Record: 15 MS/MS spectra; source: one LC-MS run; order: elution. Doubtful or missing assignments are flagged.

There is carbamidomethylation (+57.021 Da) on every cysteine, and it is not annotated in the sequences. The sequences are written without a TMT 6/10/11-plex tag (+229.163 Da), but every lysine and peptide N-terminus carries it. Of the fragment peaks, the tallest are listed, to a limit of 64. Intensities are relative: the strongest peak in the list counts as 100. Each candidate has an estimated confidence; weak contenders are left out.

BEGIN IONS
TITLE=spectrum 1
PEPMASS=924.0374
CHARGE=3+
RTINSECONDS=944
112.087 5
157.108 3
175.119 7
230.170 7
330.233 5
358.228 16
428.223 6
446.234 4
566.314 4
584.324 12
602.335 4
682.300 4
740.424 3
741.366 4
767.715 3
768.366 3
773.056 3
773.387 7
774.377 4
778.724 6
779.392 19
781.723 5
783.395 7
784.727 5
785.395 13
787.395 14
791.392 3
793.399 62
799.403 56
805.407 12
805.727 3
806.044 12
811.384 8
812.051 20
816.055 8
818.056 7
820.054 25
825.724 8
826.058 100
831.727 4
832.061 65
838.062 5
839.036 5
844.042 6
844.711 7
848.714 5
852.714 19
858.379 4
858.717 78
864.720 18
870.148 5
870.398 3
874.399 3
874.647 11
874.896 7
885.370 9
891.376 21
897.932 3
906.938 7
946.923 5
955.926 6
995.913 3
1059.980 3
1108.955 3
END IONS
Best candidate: no peptide assigned

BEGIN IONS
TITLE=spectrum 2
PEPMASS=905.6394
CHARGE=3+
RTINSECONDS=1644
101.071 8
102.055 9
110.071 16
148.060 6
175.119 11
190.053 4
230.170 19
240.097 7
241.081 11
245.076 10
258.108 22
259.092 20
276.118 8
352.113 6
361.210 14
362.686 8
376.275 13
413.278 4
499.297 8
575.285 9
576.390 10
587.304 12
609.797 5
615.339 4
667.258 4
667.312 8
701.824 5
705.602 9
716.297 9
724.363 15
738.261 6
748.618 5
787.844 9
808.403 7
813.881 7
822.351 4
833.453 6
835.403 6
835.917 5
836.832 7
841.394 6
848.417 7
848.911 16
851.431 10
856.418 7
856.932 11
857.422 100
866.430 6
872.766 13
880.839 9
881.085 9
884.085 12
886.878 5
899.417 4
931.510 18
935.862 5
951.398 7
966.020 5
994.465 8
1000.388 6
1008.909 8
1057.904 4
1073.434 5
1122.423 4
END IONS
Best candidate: MPEHPGRDS(+79.97)DS(+79.97)GDS(+79.97)EEDEQE, probability 0.90
Explained peaks: 101.071 -> imm(Q), 102.055 -> imm(E), 110.071 -> imm(H), 148.060 -> y1, 230.170 -> tag ion, 258.108 -> y2-H2O, 259.092 -> y2-NH3, 276.118 -> y2, 361.210 -> b1, 362.686 -> b4++, 575.285 -> b8++, 587.304 -> b3, 609.797 -> b9-H3PO4++, 667.312 -> b10-H3PO4++, 716.297 -> b10++, 724.363 -> b4, 836.832 -> b13-H3PO4++

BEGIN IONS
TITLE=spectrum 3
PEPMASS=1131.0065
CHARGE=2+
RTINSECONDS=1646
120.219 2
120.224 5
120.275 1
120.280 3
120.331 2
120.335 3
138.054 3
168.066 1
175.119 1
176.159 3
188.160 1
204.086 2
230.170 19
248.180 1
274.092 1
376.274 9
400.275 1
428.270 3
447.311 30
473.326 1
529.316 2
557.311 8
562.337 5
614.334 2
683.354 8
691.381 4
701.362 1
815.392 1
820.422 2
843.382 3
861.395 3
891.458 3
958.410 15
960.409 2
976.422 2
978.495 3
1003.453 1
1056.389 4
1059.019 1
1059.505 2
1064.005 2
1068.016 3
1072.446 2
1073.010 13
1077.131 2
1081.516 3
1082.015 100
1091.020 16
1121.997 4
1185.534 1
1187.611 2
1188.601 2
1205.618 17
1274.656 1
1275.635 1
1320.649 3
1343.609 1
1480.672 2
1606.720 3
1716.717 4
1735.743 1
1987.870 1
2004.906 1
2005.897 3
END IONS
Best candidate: PTEGSCN(+0.98)NLS(+79.97)AEEDAK, probability 0.90
Explained peaks: 230.170 -> tag ion, 376.274 -> y1, 400.275 -> a2, 428.270 -> b2, 447.311 -> y2, 529.316 -> a3, 557.311 -> b3, 562.337 -> y3, 614.334 -> b4, 683.354 -> b5-H2O, 691.381 -> y4, 701.362 -> b5, 820.422 -> y5, 843.382 -> b6-H2O, 861.395 -> b6, 891.458 -> y6, 958.410 -> b7-H2O, 976.422 -> b7, 1072.446 -> b8-H2O, 1082.015 -> prec-H3PO4++, 1121.997 -> prec-H2O++, 1185.534 -> b9-H2O, 1187.611 -> y9-H3PO4, 1343.609 -> b11-H3PO4, 1606.720 -> y13-H3PO4, 1716.717 -> b14-H3PO4, 1735.743 -> y14-H3PO4

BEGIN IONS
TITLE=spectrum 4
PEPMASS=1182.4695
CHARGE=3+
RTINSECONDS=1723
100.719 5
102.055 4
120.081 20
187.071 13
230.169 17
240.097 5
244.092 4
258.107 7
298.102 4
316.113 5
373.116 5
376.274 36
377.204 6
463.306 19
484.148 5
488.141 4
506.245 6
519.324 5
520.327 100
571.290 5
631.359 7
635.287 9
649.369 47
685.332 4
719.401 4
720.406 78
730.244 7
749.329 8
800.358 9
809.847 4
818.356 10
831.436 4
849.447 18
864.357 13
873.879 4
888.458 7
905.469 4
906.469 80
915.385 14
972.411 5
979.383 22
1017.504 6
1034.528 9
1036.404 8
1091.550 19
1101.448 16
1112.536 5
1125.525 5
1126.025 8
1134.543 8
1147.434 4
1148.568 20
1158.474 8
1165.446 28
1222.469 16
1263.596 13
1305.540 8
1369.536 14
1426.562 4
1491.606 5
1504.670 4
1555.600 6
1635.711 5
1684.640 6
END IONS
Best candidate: M(+15.99)EENDDGEGFGEEQMS(+79.97)GDN(+0.98)GGQGEAEGSK, probability 0.90
Explained peaks: 102.055 -> imm(E), 120.081 -> imm(F), 187.071 -> internal GE, 230.169 -> tag ion, 240.097 -> internal EQ-H2O, 244.092 -> internal EN, 258.107 -> internal EQ, 298.102 -> internal GEE-H2O, 316.113 -> internal GEE, 376.274 -> y1, 377.204 -> b1, 463.306 -> y2, 506.245 -> b2, 520.327 -> y3, 571.290 -> b3-CH4SO, 631.359 -> y4-H2O, 635.287 -> b3, 649.369 -> y4, 685.332 -> b4-CH4SO, 720.406 -> y5, 749.329 -> b4, 800.358 -> b5-CH4SO, 818.356 -> y15-H3PO4++, 831.436 -> y6-H2O, 849.447 -> y6, 864.357 -> b5, 888.458 -> y7-H2O, 906.469 -> y7, 915.385 -> b6-CH4SO, 972.411 -> b7-CH4SO, 979.383 -> b6, 1017.504 -> y8-NH3, 1034.528 -> y8, 1036.404 -> b7, 1091.550 -> y9, 1101.448 -> b8-CH4SO, 1147.434 -> b8-H2O, 1148.568 -> y10, 1158.474 -> b9-CH4SO, 1165.446 -> b8, 1222.469 -> b9, 1263.596 -> y11, 1305.540 -> b10-CH4SO, 1369.536 -> b10, 1426.562 -> b11, 1491.606 -> b12-CH4SO, 1504.670 -> y14-H3PO4, 1555.600 -> b12, 1635.711 -> y15-H3PO4, 1684.640 -> b13

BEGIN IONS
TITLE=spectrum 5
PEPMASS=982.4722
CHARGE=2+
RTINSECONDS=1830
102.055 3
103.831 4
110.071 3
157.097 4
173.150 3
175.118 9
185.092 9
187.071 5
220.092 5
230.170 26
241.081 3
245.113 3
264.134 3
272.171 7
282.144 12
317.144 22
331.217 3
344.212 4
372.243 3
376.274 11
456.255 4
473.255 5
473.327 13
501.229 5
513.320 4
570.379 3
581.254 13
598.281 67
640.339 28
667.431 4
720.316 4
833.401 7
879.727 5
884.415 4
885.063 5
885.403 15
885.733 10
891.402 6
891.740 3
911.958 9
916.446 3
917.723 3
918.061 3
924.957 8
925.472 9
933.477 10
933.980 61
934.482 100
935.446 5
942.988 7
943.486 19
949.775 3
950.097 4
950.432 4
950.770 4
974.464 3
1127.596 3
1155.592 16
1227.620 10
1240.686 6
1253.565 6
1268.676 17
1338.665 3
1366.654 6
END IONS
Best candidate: TLSQGS(+79.97)QGGQLPPSPSN, probability 0.65; TLS(+79.97)QGSQGGQLPPSPSN, probability 0.20
Explained peaks, taking the likeliest candidate: 220.092 -> y2, 230.170 -> tag ion, 264.134 -> internal PPS-H2O, 282.144 -> internal PPS, 317.144 -> y3, 331.217 -> b1, 501.229 -> y5, 513.320 -> b3-H2O, 581.254 -> y6-NH3, 598.281 -> y6, 933.477 -> prec-H3PO4++, 935.446 -> y10-H2O, 1155.592 -> b10-H3PO4, 1253.565 -> b10, 1268.676 -> b11-H3PO4, 1338.665 -> a11, 1366.654 -> b11

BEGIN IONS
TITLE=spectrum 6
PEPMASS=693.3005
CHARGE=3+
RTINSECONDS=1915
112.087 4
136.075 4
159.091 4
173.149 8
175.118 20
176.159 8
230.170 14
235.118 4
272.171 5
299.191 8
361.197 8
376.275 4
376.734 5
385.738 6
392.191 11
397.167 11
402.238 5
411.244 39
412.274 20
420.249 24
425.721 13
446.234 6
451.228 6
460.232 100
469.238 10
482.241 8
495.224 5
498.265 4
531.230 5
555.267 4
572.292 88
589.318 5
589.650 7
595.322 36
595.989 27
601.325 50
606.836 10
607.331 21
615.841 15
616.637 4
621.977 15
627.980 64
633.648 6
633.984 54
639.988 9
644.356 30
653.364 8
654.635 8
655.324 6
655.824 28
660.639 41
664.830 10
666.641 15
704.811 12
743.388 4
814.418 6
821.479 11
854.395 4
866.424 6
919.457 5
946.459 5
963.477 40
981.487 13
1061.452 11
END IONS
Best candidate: S(+79.97)LPSRS(+79.97)PPNT(+79.97)PNWR, probability 0.98
Explained peaks: 112.087 -> imm(R-NH3), 159.091 -> imm(W), 175.118 -> y1, 230.170 -> tag ion, 361.197 -> y2, 376.734 -> b5-H3PO4++, 397.167 -> b1, 412.274 -> b2-H3PO4, 425.721 -> b5++, 460.232 -> b6-H3PO4++, 482.241 -> y8-H3PO4++, 531.230 -> y8++, 555.267 -> y4-NH3, 572.292 -> y4, 655.324 -> y5-H3PO4, 660.639 -> prec-H3PO4+++, 704.811 -> b10-H3PO4++, 866.424 -> y7-H3PO4, 919.457 -> b6-H3PO4, 963.477 -> y8-H3PO4, 1061.452 -> y8

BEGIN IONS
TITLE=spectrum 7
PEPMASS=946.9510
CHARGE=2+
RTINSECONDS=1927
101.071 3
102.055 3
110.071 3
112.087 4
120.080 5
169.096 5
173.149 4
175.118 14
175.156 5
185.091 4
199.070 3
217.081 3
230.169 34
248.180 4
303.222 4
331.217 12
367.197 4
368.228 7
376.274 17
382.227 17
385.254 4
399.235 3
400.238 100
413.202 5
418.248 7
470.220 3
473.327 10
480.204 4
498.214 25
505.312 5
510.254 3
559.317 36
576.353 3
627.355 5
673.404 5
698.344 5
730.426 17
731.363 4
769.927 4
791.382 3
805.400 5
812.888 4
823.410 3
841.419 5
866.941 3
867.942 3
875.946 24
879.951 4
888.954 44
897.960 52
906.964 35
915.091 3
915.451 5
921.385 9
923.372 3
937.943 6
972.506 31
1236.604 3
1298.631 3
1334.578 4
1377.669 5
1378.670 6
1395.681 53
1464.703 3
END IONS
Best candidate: TS(+79.97)PPNDGALGDSSPLR, probability 0.99
Explained peaks: 112.087 -> imm(R-NH3), 175.118 -> y1, 185.091 -> internal SP, 230.169 -> tag ion, 303.222 -> a1, 331.217 -> b1, 368.228 -> y3-NH3, 385.254 -> y3, 400.238 -> b2-H3PO4, 470.220 -> a2, 480.204 -> b2-H2O, 498.214 -> b2, 559.317 -> y5, 698.344 -> y14++, 731.363 -> y7, 823.410 -> b6-H3PO4, 897.960 -> prec-H3PO4++, 921.385 -> b6, 937.943 -> prec-H2O++, 972.506 -> y10, 1236.604 -> b11-H3PO4, 1298.631 -> y13, 1334.578 -> b11, 1377.669 -> y14-H2O, 1378.670 -> y14-H2O isotope, 1395.681 -> y14, 1464.703 -> y15-H3PO4

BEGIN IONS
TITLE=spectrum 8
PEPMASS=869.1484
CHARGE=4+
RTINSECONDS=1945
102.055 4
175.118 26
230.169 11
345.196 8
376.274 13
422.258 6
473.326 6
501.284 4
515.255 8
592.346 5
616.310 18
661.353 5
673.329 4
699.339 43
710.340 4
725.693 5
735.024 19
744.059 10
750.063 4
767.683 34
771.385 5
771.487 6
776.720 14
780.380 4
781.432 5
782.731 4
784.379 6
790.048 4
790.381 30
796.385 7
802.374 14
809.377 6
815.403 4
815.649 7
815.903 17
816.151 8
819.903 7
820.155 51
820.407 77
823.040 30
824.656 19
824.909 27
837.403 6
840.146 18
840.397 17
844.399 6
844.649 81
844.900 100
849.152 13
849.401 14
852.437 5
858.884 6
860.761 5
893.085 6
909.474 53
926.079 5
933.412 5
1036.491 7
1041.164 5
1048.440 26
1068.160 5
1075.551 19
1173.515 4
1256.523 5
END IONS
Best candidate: DGVDGEMN(+0.98)GVAERS(+79.97)SKEPS(+79.97)PIPSPGADR, probability 0.90
Explained peaks: 102.055 -> imm(E), 175.118 -> y1, 230.169 -> tag ion, 345.196 -> b1, 501.284 -> b3, 515.255 -> y5, 616.310 -> b4, 673.329 -> b5, 699.339 -> y7, 767.683 -> b17+++, 781.432 -> y13-H3PO4++, 802.374 -> b6, 809.377 -> y20+++, 844.649 -> prec-H3PO4++++, 844.900 -> prec-H3PO4++++ isotope, 858.884 -> b15-H3PO4++, 909.474 -> y9, 933.412 -> b7, 1048.440 -> b8, 1075.551 -> y11-H3PO4, 1173.515 -> y11

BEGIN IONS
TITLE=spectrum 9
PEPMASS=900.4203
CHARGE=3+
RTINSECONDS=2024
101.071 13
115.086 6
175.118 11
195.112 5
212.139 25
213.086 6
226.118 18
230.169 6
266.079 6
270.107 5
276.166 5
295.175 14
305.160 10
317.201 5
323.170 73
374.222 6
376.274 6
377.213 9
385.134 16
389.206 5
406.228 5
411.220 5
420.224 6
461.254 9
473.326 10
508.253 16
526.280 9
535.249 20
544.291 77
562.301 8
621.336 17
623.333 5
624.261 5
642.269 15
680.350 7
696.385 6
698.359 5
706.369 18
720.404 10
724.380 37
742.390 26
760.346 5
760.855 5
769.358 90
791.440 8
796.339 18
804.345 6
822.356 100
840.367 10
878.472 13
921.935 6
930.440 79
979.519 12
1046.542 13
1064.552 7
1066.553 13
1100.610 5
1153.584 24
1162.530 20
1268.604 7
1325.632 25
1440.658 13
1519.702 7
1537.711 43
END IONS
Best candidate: SGST(+79.97)PTPPQPN(+0.98)GDSSTSAVIMTTR, probability 0.90
Explained peaks: 101.071 -> imm(Q), 175.118 -> y1, 195.112 -> internal PP, 213.086 -> internal PN(+0.98), 226.118 -> internal PQ, 230.169 -> tag ion, 270.107 -> internal PN(+0.98)G, 276.166 -> y2, 317.201 -> b1, 323.170 -> internal PPQ, 374.222 -> b2, 377.213 -> y3, 385.134 -> internal PN(+0.98)GD, 420.224 -> internal PPQP, 461.254 -> b3, 508.253 -> y4, 535.249 -> internal PPQPN(+0.98), 544.291 -> b4-H3PO4, 621.336 -> y5, 624.261 -> b4-H2O, 642.269 -> b4, 720.404 -> y6, 742.390 -> b6-H3PO4, 760.346 -> y15-H2O++, 760.855 -> y15-H2O++ isotope, 769.358 -> y15++, 791.440 -> y7, 822.356 -> b6-H2O, 840.367 -> b6, 878.472 -> y8, 921.935 -> y18-NH3++, 930.440 -> y18++, 979.519 -> y9, 1064.552 -> b9-H3PO4, 1066.553 -> y10, 1153.584 -> y11, 1162.530 -> b9, 1268.604 -> y12, 1325.632 -> y13, 1440.658 -> y14, 1519.702 -> y15-H2O, 1537.711 -> y15

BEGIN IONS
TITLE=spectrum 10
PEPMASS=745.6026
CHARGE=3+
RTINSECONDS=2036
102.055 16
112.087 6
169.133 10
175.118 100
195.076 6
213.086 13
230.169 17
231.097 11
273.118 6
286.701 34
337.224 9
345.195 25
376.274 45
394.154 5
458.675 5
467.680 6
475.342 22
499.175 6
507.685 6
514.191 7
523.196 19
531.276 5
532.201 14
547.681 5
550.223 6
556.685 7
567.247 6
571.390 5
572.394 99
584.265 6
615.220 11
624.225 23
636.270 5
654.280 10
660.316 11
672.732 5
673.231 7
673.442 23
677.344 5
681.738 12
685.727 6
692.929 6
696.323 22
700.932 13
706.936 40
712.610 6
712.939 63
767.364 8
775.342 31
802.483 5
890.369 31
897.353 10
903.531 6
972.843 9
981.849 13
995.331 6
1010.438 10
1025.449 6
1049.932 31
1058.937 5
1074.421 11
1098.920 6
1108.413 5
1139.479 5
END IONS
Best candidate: DWEDDSDEELS(+79.97)S(+79.97)FDR at M+1, probability 0.70
Explained peaks: 102.055 -> imm(E), 112.087 -> imm(R-NH3), 175.118 -> y1, 230.169 -> tag ion, 273.118 -> y2-NH3, 345.195 -> b1, 531.276 -> b2, 660.316 -> b3, 673.231 -> y5-H3PO4, 712.610 -> prec-H3PO4+++, 712.939 -> prec-H3PO4+++ isotope, 775.342 -> b4, 890.369 -> b5, 995.331 -> y7-H2O, 1074.421 -> b7-H2O

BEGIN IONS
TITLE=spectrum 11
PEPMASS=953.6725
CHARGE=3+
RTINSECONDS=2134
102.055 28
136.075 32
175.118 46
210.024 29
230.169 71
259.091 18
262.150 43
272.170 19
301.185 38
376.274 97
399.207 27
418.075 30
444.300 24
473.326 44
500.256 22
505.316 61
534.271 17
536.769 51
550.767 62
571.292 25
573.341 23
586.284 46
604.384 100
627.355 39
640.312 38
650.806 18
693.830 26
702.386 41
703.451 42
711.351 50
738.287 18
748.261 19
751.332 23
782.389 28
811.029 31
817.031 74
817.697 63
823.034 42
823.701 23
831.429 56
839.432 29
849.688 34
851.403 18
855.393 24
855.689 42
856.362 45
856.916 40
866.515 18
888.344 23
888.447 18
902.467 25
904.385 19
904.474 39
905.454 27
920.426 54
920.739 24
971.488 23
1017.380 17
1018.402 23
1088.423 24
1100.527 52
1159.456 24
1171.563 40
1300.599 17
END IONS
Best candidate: TIEEEAS(+79.97)EAESCS(+79.97)S(+79.97)AAS(+79.97)ATHSR, probability 0.55; TIEEEAS(+79.97)EAES(+79.97)CSS(+79.97)AAS(+79.97)ATHSR, probability 0.25; TIEEEAS(+79.97)EAES(+79.97)CS(+79.97)SAAS(+79.97)ATHSR, probability 0.15
Explained peaks, taking the likeliest candidate: 102.055 -> imm(E), 175.118 -> y1, 230.169 -> tag ion, 262.150 -> y2, 399.207 -> y3, 444.300 -> b2, 500.256 -> y4, 571.292 -> y5, 573.341 -> b3, 640.312 -> y6-H3PO4, 702.386 -> b4, 711.351 -> y7-H3PO4, 738.287 -> y6, 782.389 -> y8-H3PO4, 831.429 -> b5, 902.467 -> b6, 971.488 -> b7-H3PO4, 1100.527 -> b8-H3PO4, 1171.563 -> b9-H3PO4, 1300.599 -> b10-H3PO4

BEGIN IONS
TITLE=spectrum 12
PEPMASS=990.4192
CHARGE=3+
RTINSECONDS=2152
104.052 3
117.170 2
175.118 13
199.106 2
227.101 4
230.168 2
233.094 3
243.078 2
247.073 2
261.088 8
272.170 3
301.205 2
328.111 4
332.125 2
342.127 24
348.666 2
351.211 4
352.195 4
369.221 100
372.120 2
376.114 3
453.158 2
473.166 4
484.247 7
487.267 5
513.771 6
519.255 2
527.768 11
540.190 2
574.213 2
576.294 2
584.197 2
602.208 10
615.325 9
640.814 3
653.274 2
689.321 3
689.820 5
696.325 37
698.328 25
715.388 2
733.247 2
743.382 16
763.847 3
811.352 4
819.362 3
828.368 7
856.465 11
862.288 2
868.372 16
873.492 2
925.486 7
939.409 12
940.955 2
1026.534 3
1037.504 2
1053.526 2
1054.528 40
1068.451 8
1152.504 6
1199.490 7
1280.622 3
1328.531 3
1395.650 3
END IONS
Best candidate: AGEQQLS(+79.97)EPEDM(+15.99)EMEAGDPDDPPR at M+1, probability 0.85
Explained peaks: 104.052 -> imm(M), 175.118 -> y1, 199.106 -> internal EP-CO, 227.101 -> internal EP, 230.168 -> tag ion, 233.094 -> internal EM-CO, 243.078 -> internal EM-H2O, 261.088 -> internal EM, 272.170 -> y2, 301.205 -> b1, 328.111 -> internal DPD, 332.125 -> internal MEA, 342.127 -> internal PED, 348.666 -> y6++, 351.211 -> y3-H2O, 352.195 -> y3-NH3, 369.221 -> y3, 484.247 -> y4, 487.267 -> b3, 615.325 -> b4, 696.325 -> y6, 715.388 -> a5, 743.382 -> b5, 811.352 -> y7, 856.465 -> b6, 868.372 -> y8, 925.486 -> b7-H3PO4, 939.409 -> y9, 1054.528 -> b8-H3PO4, 1068.451 -> y10, 1152.504 -> b8, 1199.490 -> y11, 1280.622 -> b10-H3PO4, 1328.531 -> y12, 1395.650 -> b11-H3PO4

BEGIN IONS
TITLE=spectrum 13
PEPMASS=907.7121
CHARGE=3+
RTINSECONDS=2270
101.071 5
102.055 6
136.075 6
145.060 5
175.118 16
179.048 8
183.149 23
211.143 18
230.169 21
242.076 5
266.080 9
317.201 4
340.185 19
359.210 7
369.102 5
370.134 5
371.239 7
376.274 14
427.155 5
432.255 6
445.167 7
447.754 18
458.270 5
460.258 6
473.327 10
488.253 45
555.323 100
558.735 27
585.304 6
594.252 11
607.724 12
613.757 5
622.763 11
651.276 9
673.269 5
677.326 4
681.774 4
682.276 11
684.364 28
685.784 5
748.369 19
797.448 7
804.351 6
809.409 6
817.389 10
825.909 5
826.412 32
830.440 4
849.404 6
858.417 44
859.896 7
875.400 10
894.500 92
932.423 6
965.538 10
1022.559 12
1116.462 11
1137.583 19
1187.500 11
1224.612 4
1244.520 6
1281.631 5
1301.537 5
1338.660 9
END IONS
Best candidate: none found

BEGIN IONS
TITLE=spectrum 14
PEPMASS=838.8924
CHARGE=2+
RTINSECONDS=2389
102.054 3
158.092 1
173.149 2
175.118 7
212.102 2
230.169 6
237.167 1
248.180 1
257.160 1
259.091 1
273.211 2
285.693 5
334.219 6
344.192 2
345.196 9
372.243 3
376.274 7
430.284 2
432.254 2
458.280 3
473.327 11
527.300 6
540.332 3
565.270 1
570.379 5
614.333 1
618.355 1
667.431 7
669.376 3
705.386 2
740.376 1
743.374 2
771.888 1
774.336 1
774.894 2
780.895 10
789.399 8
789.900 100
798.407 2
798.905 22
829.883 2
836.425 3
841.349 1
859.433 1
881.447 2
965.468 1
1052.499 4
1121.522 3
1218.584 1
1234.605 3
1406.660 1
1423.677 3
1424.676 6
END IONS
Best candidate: DLS(+79.97)SEMSSVASVR, probability 0.99
Explained peaks: 102.054 -> imm(E), 158.092 -> y1-NH3, 175.118 -> y1, 230.169 -> tag ion, 257.160 -> y2-NH3, 344.192 -> y3-NH3, 345.196 -> b1, 430.284 -> a2, 432.254 -> y4, 458.280 -> b2, 527.300 -> b3-H3PO4, 614.333 -> b4-H3PO4, 618.355 -> y6, 705.386 -> y7, 743.374 -> b5-H3PO4, 789.900 -> prec-H3PO4++, 829.883 -> prec-H2O++, 836.425 -> y8, 841.349 -> b5, 965.468 -> y9, 1052.499 -> y10, 1121.522 -> y11-H3PO4, 1218.584 -> b10-H3PO4, 1234.605 -> y12-H3PO4

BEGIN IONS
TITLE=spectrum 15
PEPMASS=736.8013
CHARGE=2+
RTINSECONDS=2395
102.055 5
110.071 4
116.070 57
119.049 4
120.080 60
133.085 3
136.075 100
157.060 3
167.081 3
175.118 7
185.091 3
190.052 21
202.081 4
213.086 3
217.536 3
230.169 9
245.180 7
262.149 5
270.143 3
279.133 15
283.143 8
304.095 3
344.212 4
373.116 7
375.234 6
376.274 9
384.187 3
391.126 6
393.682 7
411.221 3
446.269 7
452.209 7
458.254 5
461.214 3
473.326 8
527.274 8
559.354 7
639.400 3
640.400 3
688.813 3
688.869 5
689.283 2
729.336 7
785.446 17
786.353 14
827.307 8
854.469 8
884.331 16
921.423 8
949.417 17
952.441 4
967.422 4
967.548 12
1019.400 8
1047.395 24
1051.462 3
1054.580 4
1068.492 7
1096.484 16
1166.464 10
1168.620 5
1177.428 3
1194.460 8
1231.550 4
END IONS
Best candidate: NNS(+79.97)SDGYFYP, probability 0.80; NNSS(+79.97)DGYFYP, probability 0.20
Explained peaks, taking the likeliest candidate: 116.070 -> y1, 120.080 -> imm(F), 136.075 -> imm(Y), 230.169 -> tag ion, 279.133 -> y2, 344.212 -> b1, 458.254 -> b2, 527.274 -> b3-H3PO4, 729.336 -> b5-H3PO4, 786.353 -> b6-H3PO4, 827.307 -> b5, 884.331 -> b6, 949.417 -> b7-H3PO4, 1019.400 -> a7, 1047.395 -> b7, 1096.484 -> b8-H3PO4, 1166.464 -> a8, 1177.428 -> b8-NH3, 1194.460 -> b8

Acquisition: The sample under study is from Danio rerio. The study asks how loss of the fatty acid elongase elovl6 rewires lipid and glucose metabolism in zebrafish liver. Livers of wild-type and elovl6 knockout fish (three fish pooled per sample, three samples per genotype) were analysed by transcriptomics, TMT proteomics and TMT phosphoproteomics. These runs are high-pH fractions of one TMT-labelled, phosphopeptide-enriched pool holding both genotypes. The sample: material: liver; extract: IMAC phosphopeptide enrichment; tmt mix: wild type and elovl6 knockout livers. Cleavage enzyme: trypsin. Instrument: Q Exactive Plus; fragmentation: HCD.